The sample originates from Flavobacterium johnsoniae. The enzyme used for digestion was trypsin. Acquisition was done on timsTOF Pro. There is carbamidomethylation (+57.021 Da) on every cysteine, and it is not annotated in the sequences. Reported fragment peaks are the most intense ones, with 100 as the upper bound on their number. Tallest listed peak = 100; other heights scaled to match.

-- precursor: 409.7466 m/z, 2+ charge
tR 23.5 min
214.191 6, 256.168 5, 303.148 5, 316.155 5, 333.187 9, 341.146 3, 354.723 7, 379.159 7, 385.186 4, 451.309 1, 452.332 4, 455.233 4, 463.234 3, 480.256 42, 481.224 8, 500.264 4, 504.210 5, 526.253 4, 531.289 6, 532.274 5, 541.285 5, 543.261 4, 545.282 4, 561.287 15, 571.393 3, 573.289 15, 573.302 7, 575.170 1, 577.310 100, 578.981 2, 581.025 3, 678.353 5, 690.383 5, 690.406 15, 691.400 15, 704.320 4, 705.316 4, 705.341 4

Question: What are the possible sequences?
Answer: KLPFGTR
Estimated probability: 0.95
Next best: none

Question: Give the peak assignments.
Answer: 214.191 = a(2); 333.187 = y(3); 463.234 = y(4)-NH3; 480.256 = y(4); 577.310 = y(5); 690.383 = y(6)

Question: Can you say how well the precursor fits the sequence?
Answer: Error -2.9 ppm vs. calculated m/z 409.7478.